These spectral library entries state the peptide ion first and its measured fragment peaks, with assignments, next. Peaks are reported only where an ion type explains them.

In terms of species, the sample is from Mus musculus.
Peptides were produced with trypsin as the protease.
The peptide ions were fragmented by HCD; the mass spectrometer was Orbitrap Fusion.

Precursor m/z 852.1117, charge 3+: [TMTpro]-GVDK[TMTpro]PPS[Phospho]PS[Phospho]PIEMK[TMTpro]
305.215 30 intact tag
362.234 9 b1
451.320 35 y1
461.304 12 b2
504.820 40 b4 2+
530.366 9 int K[TMTpro]P
553.351 21 b5 2+
576.330 63 b3
582.361 32 y2
636.385 100 b7-H3PO4 2+
645.393 22 int DK[TMTpro]P
711.404 38 y3
768.413 14 b9-H3PO4 2+
768.909 15 b9-H3PO4 2+ M+1
819.452 48 prec-H3PO4 3+
824.491 12 y4
921.539 79 y5
1008.634 36 b4
1087.617 37 y7-H3PO4
1271.752 13 b7-H3PO4
Posterior probability: 99%

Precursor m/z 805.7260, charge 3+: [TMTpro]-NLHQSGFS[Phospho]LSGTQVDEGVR
110.071 93 imm(H)
120.081 10 imm(F)
175.119 26 y1
216.098 8 int QS
266.125 11 int HQ
331.209 34 y3
335.204 61 b3 2+
399.233 75 b4 2+
419.258 40 b1
433.743 12 b5-H2O 2+
442.749 36 b5 2+
460.252 77 y4
462.255 22 b6-H2O 2+
471.260 41 b6 2+
504.347 21 a2
532.341 100 b2
544.794 14 b7 2+
557.271 7 y5-H2O
575.277 21 y5
579.305 65 b8-H3PO4 2+
635.848 10 b9-H3PO4 2+
641.406 28 a3
669.401 77 b3
674.350 17 y6
679.364 8 b10-H3PO4 2+
773.067 26 prec-H3PO4 3+
797.459 15 b4
802.406 20 y7
884.491 7 b5
903.451 14 y8
960.473 57 y9
1029.497 9 y10-H2O
1047.506 76 y10
1160.592 20 y11
1229.613 27 y12-H3PO4
1376.684 16 y13-H3PO4
1433.704 29 y14-H3PO4
1520.734 42 y15-H3PO4
Posterior probability: 99%

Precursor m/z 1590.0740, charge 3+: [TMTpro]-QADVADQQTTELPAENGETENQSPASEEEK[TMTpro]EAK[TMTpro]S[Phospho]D
305.215 25 intact tag
433.273 56 b1
504.311 25 b2
619.338 89 b3
634.378 13 y6-H3PO4 2+
635.370 21 y3-H3PO4
698.904 13 y7-H3PO4 2+
706.408 24 y4-H3PO4
718.406 66 b4
789.444 57 b5
804.386 13 y4
835.446 20 y5-H3PO4
871.460 25 y10-H3PO4 2+
904.470 100 b6
920.446 13 y10 2+
955.503 98 y12-H3PO4 2+
999.020 27 y13-H3PO4 2+
1004.494 33 y12 2+
1032.529 52 b7
1120.075 22 y15-H3PO4 2+
1160.589 51 b8
1235.119 17 y17-H3PO4 2+
1261.629 25 b9
1267.756 13 y6-H3PO4
1328.150 53 y19-H3PO4 2+
1362.688 17 b10
1377.145 34 y19 2+
1473.716 14 b11-H2O
1491.722 52 b11
1604.808 92 b12
1910.001 23 y12-H3PO4
Posterior probability: 90%